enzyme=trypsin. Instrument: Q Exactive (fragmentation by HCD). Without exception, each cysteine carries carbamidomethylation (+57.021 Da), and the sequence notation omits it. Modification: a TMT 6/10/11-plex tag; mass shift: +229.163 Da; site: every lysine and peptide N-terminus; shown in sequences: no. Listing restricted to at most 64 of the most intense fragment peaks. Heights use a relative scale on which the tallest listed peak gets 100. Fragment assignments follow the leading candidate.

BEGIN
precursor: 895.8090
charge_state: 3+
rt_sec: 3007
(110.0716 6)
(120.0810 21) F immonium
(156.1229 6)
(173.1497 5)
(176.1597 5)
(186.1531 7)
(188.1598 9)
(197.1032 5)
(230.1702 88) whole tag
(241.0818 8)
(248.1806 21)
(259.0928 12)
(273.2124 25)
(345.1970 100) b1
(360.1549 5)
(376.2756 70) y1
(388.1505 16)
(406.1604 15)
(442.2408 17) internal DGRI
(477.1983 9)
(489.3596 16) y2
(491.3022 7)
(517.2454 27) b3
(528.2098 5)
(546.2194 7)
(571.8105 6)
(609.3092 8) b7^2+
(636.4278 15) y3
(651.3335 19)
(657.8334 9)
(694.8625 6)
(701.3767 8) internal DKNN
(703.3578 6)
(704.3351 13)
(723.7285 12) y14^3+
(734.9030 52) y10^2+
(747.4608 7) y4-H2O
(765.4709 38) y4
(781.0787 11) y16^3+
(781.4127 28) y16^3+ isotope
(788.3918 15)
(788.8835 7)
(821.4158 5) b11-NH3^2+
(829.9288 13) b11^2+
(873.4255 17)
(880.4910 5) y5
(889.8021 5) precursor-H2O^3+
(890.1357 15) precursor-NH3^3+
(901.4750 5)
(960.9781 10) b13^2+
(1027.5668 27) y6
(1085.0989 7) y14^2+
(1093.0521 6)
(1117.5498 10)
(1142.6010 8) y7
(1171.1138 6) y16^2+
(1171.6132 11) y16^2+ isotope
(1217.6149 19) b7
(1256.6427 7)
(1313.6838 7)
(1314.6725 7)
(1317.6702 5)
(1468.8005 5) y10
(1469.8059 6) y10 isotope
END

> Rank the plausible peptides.
DGDKNNDGRIDFDEFLK
Conf.: 99%
Alternative assignments: none close